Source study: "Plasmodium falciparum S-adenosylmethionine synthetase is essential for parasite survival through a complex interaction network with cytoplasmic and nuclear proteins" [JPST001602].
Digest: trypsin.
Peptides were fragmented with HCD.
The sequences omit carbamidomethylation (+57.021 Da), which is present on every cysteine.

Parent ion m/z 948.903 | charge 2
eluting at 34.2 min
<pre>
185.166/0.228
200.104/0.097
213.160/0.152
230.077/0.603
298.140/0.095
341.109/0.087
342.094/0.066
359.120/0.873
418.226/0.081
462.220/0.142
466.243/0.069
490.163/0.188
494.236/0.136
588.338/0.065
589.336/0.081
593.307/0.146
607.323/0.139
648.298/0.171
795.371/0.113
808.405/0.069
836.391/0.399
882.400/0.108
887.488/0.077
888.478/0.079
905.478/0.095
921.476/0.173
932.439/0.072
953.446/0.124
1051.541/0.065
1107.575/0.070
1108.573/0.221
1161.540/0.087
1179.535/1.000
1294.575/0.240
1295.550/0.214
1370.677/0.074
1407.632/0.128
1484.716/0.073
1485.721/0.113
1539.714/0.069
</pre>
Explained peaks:
- y4, 462.220
- y5 +W, 648.298
- y6 +F, 795.371
- y7 +S, 882.400
- y8 +A, 953.446
- y10 +PE, 1179.535
- y11 +D, 1294.575
- y12 +L, 1407.632
- b2 +ND, 230.077
- b3 +E, 359.120
- b4 +M, 490.163
- y10-H2O, 1161.540
- b3-H2O, 341.109
- b3-NH3, 342.094
- int. PEA, 298.140
Call: NDEMLDPEASFWGEEK [0.99]
Molecular formula: C82H117N19O31S
Intensity explained: 57%
Bonds covered: 10 of 15
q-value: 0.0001
Measured neutral mass: 1895.791 Da
Order not shown by the fragments: N1-D2, P7-E8, G13-K16